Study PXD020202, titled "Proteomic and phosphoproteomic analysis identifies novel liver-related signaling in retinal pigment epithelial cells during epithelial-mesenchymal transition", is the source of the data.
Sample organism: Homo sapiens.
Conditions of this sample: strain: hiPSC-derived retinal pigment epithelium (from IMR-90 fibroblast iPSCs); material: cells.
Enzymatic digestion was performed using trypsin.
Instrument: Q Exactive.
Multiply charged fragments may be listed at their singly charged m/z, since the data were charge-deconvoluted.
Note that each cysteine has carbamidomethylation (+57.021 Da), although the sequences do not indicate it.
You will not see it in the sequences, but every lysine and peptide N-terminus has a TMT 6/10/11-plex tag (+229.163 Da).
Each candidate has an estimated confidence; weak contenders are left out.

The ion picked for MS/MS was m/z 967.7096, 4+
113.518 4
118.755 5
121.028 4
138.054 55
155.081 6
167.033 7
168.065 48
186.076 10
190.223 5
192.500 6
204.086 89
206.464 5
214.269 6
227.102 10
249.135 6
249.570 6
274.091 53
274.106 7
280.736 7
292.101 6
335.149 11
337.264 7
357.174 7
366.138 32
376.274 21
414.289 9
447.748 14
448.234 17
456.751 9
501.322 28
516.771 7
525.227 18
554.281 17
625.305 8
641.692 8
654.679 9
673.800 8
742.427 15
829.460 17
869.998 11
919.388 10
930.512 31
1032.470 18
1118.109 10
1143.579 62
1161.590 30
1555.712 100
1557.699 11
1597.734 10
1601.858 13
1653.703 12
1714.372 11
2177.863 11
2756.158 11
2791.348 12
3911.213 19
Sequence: LASPSGSTSSGLEVVAPEGTSAPGGGPGTLDDS[+79.9663]ATICR (0.65); LASPSGSTSSGLEVVAPEGTSAPGGGPGTLDDSAT[+79.9663]ICR (0.20)
The peaks do not settle the modification site.
Protein: Transcription intermediary factor 1-beta (TRIM28, Q13263) | Precursor neutral mass: 3866.809 Da
Peak identities, assuming the first:
mz,ion
335.149,y2
357.174,internal-TSAP
414.289,b2
448.234,y3
501.322,b3
742.427,b6
829.460,b7
919.388,y8-H3PO4
930.512,b8
1032.470,y9-H3PO4
1143.579,b11-H2O
1161.590,b11
1555.712,y16-H3PO4
1601.858,b15
1653.703,y16